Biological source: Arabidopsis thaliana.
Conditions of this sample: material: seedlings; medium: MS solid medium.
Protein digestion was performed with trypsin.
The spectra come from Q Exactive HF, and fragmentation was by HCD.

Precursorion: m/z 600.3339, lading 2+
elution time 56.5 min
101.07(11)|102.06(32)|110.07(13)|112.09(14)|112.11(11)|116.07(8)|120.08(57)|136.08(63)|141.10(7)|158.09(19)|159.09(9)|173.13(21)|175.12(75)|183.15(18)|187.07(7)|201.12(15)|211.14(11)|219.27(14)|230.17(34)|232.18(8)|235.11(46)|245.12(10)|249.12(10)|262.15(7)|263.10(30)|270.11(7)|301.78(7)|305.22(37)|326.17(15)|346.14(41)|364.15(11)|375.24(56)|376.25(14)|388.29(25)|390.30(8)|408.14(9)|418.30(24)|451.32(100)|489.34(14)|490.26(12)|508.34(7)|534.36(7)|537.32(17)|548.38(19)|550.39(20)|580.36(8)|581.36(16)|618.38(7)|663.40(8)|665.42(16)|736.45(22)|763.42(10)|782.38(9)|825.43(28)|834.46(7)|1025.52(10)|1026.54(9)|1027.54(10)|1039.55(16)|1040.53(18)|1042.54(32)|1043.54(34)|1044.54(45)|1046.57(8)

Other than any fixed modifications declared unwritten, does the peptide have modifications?
Yes, namely a TMTpro tag on the N-terminus.

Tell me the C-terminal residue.
R, that is, arginine.

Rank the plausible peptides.
[+304.2071]-LYEDLSR 0.99

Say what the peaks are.
102.06 = imm. E; 112.09 = imm. R-NH3; 136.08 = imm. Y; 158.09 = y1-NH3; 175.12 = y1; 245.12 = y2-NH3; 262.15 = y2; 305.22 = tag ion; 375.24 = y3; 390.30 = a1; 408.14 = int(YED); 418.30 = b1; 490.26 = y4; 581.36 = b2; 782.38 = y6; 825.43 = b4

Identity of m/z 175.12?
Ion: y1. m/z: 175.12. Corresponds to the last residue (R), charge 1+.

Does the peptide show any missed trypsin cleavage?
The peptide contains none.

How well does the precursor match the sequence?
Compared with the calculated m/z (600.3332), the error amounts to +1.2 ppm.

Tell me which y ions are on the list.
y1, y2, y3, y4 and y6.